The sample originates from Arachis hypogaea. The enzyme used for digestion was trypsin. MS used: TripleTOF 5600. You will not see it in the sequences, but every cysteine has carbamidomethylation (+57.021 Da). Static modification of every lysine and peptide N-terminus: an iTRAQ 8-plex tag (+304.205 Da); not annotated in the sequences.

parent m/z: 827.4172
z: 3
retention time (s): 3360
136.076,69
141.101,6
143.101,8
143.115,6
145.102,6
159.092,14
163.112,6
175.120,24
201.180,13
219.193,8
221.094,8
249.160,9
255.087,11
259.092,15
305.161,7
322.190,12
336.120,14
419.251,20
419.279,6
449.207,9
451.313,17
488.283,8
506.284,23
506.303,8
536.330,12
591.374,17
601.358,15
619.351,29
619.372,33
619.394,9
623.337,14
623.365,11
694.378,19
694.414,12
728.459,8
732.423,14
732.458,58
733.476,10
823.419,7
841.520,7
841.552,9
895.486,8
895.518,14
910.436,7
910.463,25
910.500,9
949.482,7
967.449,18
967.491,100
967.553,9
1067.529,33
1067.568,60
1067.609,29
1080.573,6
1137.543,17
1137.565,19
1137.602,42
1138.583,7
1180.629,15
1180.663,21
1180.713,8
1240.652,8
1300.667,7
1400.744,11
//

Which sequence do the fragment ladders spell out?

A precursor at m/z 827.4172 with charge 3+ means a neutral mass of 2479.230 Da.

y ladder, read from the C-terminal end, beginning with water plus a proton (19.018):
y1 175.120: +156.102 = R
y2 322.190: +147.070 = F
y4 536.330: +214.140 = a gap that fits L/I + T (order open)
y(n) 910.463: +374.133 = a stretch of undetermined residues
y(n) 967.491: +57.028 = G
y(n) 1080.573: +113.082 = L/I
y(n) 1137.602: +57.029 = G
y(n) 1300.667: +163.065 = Y
Last y -> MH+ (whole peptide): 1179.57 = a stretch of undetermined residues

With a proton (1.007) as the starting point, the b ladder from the N-terminus reads:
b1 419.251: +418.244 = N with the terminal +304.21
b2 506.284: +87.033 = S
b3 619.372: +113.088 = L/I
b4 732.458: +113.086 = L/I
b5 895.518: +163.060 = Y
b7 1067.568: +172.050 = a gap that fits D + G (order open)
b8 1180.663: +113.095 = L/I
b10 1400.744: +220.081 = a gap that fits G + Y (order open)

Result: NSLLY<gap 172.050>LYGLG<gap 374.133><gap 214.140>FR, incomplete where a mass is shown. Leu and Ile weigh the same, so both are written L.

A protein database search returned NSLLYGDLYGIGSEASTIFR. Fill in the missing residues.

The gap of 172.050 is GD, calculated 172.048.
The gap of 374.133 is SEAS, calculated 374.144.
The gap of 214.140 is TI, calculated 214.132.
Total: 2479.290 Da calculated, 2479.230 Da from the precursor.

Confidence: 99%
Ion assignments:
967.491: y9
136.076: immonium Y
1067.568: b7
732.458: b4
1137.602: y11
619.372: b3
910.463: y8
175.120: y1
506.284: b2
1180.663: b8
419.251: b1
694.378: y6
591.374: a3
601.358: b3-H2O
336.120: int(YGD)
895.518: b5
623.337: y5
322.190: y2
536.330: y4
1400.744: b10
449.207: int(LYGD)
221.094: int(YG)
488.283: b2-H2O
1240.652: precursor++
1300.667: y12
949.482: y9-H2O
305.161: y2-NH3
823.419: y7
1080.573: y10